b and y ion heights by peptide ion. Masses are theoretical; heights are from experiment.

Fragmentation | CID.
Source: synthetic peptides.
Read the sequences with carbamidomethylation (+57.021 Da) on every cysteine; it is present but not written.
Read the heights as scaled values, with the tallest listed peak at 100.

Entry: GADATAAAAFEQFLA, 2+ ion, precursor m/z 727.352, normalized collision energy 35
244.093; 1 (b3)
315.130; 5 (b4)
350.207; 5 (y3)
416.178; 9 (b5)
478.266; 12 (y4)
487.215; 16 (b6)
558.252; 41 (b7)
607.309; 42 (y5)
629.289; 84 (b8)
700.326; 83 (b9)
754.377; 68 (y6)
825.414; 100 (y7)
847.394; 63 (b10)
896.451; 64 (y8)
967.488; 35 (y9)
976.437; 17 (b11)
1038.526; 18 (y10)
1104.496; 19 (b12)
1139.573; 8 (y11)
1210.610; 5 (y12)
1251.564; 63 (b13)
1364.648; 1 (b14)
1396.674; 1 (y14)

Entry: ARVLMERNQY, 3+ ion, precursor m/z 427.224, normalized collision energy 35
164.111; 1 (b3++)
182.081; 14 (y1)
220.653; 1 (b4++)
228.146; 1 (b2)
286.173; 11 (b5++)
310.140; 1 (y2)
327.214; 2 (b3)
350.694; 9 (b6++)
355.167; 1 (y5++)
420.687; 1 (y6++)
424.183; 1 (y3)
428.745; 1 (b7++)
440.298; 8 (b4)
477.229; 1 (y7++)
485.766; 12 (b8++)
526.763; 1 (y8++)
549.795; 100 (b9++)
571.338; 4 (b5)
580.284; 2 (y4)
604.814; 1 (y9++)
700.381; 1 (b6)
709.326; 3 (y5)
840.367; 1 (y6)
856.482; 1 (b7)
970.525; 1 (b8)

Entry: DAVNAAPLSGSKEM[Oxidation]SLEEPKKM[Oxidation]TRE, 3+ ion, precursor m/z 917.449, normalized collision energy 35
286.140; 1 (b3)
304.162; 1 (y2)
400.183; 1 (b4)
405.209; 1 (y3)
453.247; 3 (y7++)
471.220; 3 (b5)
517.769; 1 (y8++)
542.257; 4 (b6)
552.245; 1 (y4)
556.291; 1 (b12++)
582.290; 1 (y9++)
620.812; 1 (b13++)
639.310; 1 (b7)
680.340; 2 (y5)
682.348; 1 (y11++)
694.330; 1 (b14++)
752.394; 3 (b8)
755.866; 2 (y12++)
794.388; 3 (b16++)
808.435; 3 (y6)
820.387; 7 (y13++)
839.426; 3 (b9)
896.447; 67 (b10)
905.487; 4 (y7)
956.461; 5 (y16++)
999.977; 7 (y17++)
1034.530; 3 (y8)
1036.004; 1 (b20++)
1100.052; 1 (b21++)
1105.046; 100 (y19++)
1111.574; 1 (b12)
1140.564; 29 (y20++)
1163.573; 1 (y9)
1173.569; 1 (b22++)
1176.083; 13 (y21++)
1233.104; 18 (y22++)
1240.617; 1 (b13)
1276.657; 1 (y10)
1282.638; 1 (y23++)
1363.689; 1 (y11)
1387.652; 1 (b14)
1474.684; 1 (b15)
1510.724; 1 (y12)
1587.768; 1 (b16)
1639.767; 1 (y13)
1716.811; 1 (b17)
1845.854; 1 (b18)

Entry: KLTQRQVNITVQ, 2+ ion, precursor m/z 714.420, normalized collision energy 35
242.186; 1 (b2)
246.145; 3 (y2)
343.234; 1 (b3)
347.193; 2 (y3)
378.230; 1 (b6++)
427.764; 2 (b7++)
460.277; 2 (y4)
471.293; 1 (b4)
479.277; 1 (y8++)
484.785; 7 (b8++)
541.327; 21 (b9++)
574.320; 7 (y5)
591.851; 22 (b10++)
627.394; 16 (b5)
641.385; 100 (b11++)
650.373; 3 (y11++)
673.388; 1 (y6)
755.452; 3 (b6)
801.446; 1 (y7)
854.521; 15 (b7)
957.548; 2 (y8)
968.564; 8 (b8)
1081.648; 21 (b9)
1085.606; 1 (y9)
1182.695; 6 (b10)
1186.654; 5 (y10)
1281.764; 7 (b11)
1299.738; 3 (y11)

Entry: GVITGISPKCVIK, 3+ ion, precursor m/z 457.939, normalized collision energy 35
147.113; 1 (y1)
157.097; 7 (b2)
260.152; 1 (y4++)
260.197; 1 (y2)
270.181; 4 (b3)
324.199; 1 (y5++)
359.265; 1 (y3)
371.229; 3 (b4)
416.241; 2 (y7++)
427.261; 1 (b9++)
428.250; 1 (b5)
472.784; 2 (y8++)
501.294; 10 (y9++)
507.276; 1 (b10++)
519.296; 1 (y4)
541.334; 1 (b6)
551.818; 48 (y10++)
556.810; 1 (b11++)
608.360; 100 (y11++)
613.352; 1 (b12++)
628.366; 1 (b7)
647.391; 1 (y5)
657.894; 1 (y12++)
725.419; 1 (b8)
744.444; 1 (y6)
831.476; 1 (y7)
1001.581; 1 (y9)
1112.613; 1 (b11)